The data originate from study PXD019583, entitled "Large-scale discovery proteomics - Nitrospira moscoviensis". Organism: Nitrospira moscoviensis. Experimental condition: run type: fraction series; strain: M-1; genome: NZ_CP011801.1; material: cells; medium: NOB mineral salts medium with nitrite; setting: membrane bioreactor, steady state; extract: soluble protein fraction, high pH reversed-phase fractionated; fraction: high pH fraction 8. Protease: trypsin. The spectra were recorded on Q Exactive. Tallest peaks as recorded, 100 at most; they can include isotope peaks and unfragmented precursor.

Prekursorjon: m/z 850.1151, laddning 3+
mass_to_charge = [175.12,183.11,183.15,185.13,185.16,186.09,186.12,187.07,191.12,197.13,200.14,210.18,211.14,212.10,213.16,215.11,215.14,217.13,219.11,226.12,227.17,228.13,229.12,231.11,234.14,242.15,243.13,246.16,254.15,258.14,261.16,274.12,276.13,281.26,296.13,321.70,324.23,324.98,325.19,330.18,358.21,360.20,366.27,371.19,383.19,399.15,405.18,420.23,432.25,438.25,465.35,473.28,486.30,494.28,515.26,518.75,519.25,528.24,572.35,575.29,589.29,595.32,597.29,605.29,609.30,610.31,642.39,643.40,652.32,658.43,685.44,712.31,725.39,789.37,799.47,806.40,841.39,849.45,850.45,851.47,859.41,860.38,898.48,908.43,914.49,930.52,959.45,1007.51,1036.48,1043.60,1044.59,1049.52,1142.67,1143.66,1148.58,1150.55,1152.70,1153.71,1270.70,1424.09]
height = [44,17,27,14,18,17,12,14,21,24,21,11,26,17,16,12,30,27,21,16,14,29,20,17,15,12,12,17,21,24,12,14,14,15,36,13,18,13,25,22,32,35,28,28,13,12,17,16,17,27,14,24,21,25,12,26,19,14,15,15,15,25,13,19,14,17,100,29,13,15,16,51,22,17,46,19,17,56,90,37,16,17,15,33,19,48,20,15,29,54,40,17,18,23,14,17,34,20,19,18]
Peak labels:
1043.60,y_9
712.31,b_7
930.52,y_8
799.47,y_7
175.12,y_1
1044.59,y_9 13C
296.13,b_3
360.20,y_3
908.43,b_9
1036.48,b_10
371.19,int. QLE
518.75,b_10 2+
325.19,int. PVQ
473.28,y_4
1143.66,y_10 13C
519.25,b_10 2+ 13C
1142.67,y_10
246.16,y_2
405.18,b_8 2+
685.44,y_6
575.29,b_11 2+
572.35,y_5
383.19,int. ADPV
Candidate sequences:
1) TGHVMADPVQLEQVIMNLVLNAR	99%
Error: -2.6 ppm; Explained intensity: 29%; Bond coverage: 16 of 22; Source protein: histidine kinase (NITMOv2_4334, A0A0K2GID6); Position in protein: 235-257